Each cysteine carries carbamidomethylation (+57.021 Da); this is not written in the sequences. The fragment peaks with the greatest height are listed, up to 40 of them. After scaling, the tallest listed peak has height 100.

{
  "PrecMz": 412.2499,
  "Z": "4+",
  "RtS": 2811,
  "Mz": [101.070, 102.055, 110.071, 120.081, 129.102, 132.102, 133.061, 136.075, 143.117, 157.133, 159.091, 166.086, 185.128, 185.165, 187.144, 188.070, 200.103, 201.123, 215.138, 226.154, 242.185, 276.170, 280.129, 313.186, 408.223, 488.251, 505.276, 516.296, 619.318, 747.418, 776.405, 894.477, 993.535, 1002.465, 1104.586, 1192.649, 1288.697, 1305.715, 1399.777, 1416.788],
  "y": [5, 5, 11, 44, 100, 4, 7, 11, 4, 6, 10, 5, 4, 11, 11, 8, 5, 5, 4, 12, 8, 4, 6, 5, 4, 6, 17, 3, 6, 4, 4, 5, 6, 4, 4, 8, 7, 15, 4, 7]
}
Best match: VLKIAQVFKNPKFN (firm, 99%)
Formula: C79H128N20O18
Precursor mass error: -0.6 ppm
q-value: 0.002
From protein: Chymotrypsinogen B (Ctrb1, Q9CR35)
Protein positions: 100-113
Protein's organism: Mus musculus
Measured neutral mass: 1644.970 Da
Labelled peaks: 133.061 is y_1+; 280.129 is y_2+; 408.223 is y_3+; 505.276 is y_4+; 619.318 is y_5+; 747.418 is y_6+; 894.477 is y_7+; 993.535 is y_8+; 1192.649 is y_10+; 1305.715 is y_11+; 488.251 is y_4-NH3+; 1104.586 is y_9-NH3+; 1288.697 is y_11-NH3+; 1416.788 is y_12-NH3+; 185.165 is a_2+; 313.186 is internal IAQ; 101.070 is imm Q; 120.081 is imm F

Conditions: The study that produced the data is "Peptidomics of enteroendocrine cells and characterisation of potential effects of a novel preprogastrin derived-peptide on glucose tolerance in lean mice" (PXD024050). Source organism: Mus musculus. No enzymatic digestion preceded the measurement of these peptides. MS used: Q Exactive.